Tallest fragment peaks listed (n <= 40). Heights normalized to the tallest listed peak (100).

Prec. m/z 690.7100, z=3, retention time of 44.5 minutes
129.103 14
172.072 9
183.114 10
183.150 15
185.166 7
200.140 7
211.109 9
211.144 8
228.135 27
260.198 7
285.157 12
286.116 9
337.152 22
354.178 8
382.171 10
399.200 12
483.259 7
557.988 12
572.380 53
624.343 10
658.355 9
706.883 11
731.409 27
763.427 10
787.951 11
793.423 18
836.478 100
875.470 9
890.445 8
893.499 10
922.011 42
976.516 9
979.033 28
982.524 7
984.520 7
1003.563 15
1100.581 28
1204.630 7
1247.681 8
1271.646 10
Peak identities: {"260.198": "y2", "572.380": "y5", "1247.681": "y10", "624.343": "y10^2", "731.409": "y12^2", "787.951": "y13^2", "836.478": "y14^2", "893.499": "y15^2", "922.011": "y16^2", "979.033": "y17^2", "228.135": "b2", "285.157": "b3", "399.200": "b4", "129.103": "y1-18", "211.109": "b2-17", "382.171": "b4-17", "200.140": "a2", "172.072": "int NG", "183.150": "int PI-28", "211.144": "int PI", "286.116": "int NGN"}
Best candidate: INGNPITIFQERDPSKIK
Estimated probability: 0.90
Neutral mass: 2069.108 Da
Residues whose order the peaks leave open: T7-I8, F9-D13, P14-K16, I17-K18

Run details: Species sampled: Homo sapiens. Precursors were fragmented using HCD.